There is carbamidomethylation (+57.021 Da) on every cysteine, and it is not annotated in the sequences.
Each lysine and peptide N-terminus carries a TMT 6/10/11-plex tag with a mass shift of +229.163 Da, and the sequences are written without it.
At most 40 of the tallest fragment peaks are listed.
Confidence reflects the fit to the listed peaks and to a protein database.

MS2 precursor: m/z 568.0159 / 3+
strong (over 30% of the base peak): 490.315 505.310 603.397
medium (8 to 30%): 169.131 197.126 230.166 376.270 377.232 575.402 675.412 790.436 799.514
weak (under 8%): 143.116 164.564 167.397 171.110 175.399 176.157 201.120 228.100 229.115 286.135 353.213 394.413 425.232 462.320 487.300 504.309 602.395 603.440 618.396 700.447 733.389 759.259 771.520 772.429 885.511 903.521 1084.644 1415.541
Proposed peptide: FLIPVLN(deam)GLEK
Est. probability: 0.99
Molecular formula: C76[13C]8H138N14[15N]2O20; Precursor error: -13.1 ppm; Intensity explained: 94%; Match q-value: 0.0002; From protein: Symplekin (Sympk, Q80X82); Location: 890-900; Species: Mus musculus; Order not shown by the fragments: none
Peak assignments: 376.270 y1 +K, 505.310 y2 +E, 618.396 y3 +L, 675.412 y4 +G, 790.436 y5 +N(deam), 903.521 y6 +L, 377.232 b1 +F, 490.315 b2 +L, 603.397 b3 +I, 700.447 b4 +P, 799.514 b5 +V, 1084.644 b8 +LN(deam)G, 487.300 y2-H2O, 772.429 y5-H2O, 885.511 y6-H2O, 462.320 a2, 575.402 a3, 771.520 a5, 143.116 internal GL-CO, 169.131 internal PV-CO, 171.110 internal GL, 197.126 internal PV, 201.120 internal LN(deam)-CO, 229.115 internal LN(deam), 286.135 internal LN(deam)G, 425.232 internal PVLN(deam), 230.166 whole tag

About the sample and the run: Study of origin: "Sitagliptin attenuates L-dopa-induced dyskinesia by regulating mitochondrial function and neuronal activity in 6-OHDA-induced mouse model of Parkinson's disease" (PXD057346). The sample was prepared from Mus musculus. Experimental condition: run type: fraction series; material: striatum; mixed conditions: vehicle + L-dopa and sitagliptin + L-dopa; fraction: fraction 01. Digest: trypsin. These are HCD spectra acquired on Orbitrap Exploris 240.